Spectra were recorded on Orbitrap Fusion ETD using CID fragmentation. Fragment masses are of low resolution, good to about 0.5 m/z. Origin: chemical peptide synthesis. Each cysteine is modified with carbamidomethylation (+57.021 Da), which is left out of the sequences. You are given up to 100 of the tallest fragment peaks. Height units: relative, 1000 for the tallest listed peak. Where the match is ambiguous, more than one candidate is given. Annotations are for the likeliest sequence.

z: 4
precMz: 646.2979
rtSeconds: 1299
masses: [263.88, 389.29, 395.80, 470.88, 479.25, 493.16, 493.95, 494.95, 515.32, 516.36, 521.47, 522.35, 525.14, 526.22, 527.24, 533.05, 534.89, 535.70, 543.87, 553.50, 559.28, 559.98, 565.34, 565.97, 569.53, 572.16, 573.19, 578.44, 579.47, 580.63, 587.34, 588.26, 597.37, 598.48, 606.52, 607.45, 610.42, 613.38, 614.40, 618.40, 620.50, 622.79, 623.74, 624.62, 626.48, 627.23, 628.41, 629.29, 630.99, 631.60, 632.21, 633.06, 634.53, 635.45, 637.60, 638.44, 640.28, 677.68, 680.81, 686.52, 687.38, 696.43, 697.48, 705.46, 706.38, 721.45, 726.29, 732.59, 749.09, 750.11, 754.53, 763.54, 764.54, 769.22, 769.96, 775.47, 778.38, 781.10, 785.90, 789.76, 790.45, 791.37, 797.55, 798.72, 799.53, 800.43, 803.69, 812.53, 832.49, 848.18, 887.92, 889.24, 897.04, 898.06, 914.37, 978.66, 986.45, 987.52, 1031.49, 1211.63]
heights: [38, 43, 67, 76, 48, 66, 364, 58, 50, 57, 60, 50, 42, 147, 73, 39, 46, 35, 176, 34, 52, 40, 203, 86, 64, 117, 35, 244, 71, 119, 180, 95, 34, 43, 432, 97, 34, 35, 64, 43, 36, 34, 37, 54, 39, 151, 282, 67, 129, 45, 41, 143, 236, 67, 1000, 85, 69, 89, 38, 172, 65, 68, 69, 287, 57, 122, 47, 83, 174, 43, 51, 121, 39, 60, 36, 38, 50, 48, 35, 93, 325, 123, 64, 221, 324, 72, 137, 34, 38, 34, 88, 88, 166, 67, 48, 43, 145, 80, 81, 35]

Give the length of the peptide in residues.
22 residues.

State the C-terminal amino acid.
Arginine, i.e. R.

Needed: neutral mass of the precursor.
Mass (neutral) 2581.162 Da, computed as (m/z − 1.00728) × 4.

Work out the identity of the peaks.
389.29 is y3, 526.22 is y4, 627.23 is y5, 790.45 is y6, 889.24 is y7, 986.45 is y8, 493.95 is y8^2, 606.52 is y11^2, 705.46 is y13^2, 749.09 is y14^2, 799.53 is y15^2, 732.59 is y19^3, 525.14 is b4, 848.18 is b6, 543.87 is b8^2, 587.34 is b9^2, 763.54 is b13^2, 798.72 is b14^2, 565.34 is b15^3, 897.04 is b16^2, 803.69 is b21^3, 789.76 is b14-18^2, 887.92 is b16-18^2, 686.52 is b11^2 or b18^3, 791.37 is y6 M+1, 987.52 is y8 M+1

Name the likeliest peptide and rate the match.
CVQHYCHTSPTPGAPVYTHVDR
Chance of being right: 0.99